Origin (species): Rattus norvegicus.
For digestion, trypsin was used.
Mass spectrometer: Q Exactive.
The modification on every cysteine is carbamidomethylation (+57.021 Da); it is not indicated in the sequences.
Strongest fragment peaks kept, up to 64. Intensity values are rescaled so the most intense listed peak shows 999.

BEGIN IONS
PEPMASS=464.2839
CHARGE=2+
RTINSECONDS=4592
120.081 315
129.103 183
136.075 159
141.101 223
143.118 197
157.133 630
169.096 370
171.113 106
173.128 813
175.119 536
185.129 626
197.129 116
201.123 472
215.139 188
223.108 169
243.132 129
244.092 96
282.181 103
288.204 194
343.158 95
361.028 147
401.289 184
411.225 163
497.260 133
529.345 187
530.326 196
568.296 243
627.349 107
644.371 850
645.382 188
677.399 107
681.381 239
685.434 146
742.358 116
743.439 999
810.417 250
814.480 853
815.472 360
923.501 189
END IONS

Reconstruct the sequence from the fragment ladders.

With a charge of 2+, the precursor at m/z 464.2839 amounts to 926.553 Da as a neutral molecule.

y series, read from the C-terminus, starting from water plus a proton (19.018):
y1 175.119: +156.101 = R
y2 288.204: +113.085 = L/I
y3 401.289: +113.085 = L/I
y4 530.326: +129.037 = E
y5 644.371: +114.045 = N
y6 743.439: +99.068 = V
y7 814.480: +71.041 = A
Last y -> MH+ (whole peptide): 113.08 = L/I

Result: IAVNELLR, 926.555 Da (calculated). The steps do not tell L from I, so the letters chosen there are not shown by the ladders.

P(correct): 0.99
Annotated peaks: 175.119 y1; 288.204 y2; 401.289 y3; 530.326 y4; 644.371 y5; 743.439 y6; 814.480 y7; 185.129 b2; 627.349 y5-NH3; 157.133 a2; 143.118 int. AV-CO; 171.113 int. AV; 215.139 int. EL-CO; 243.132 int. EL; 244.092 int. NE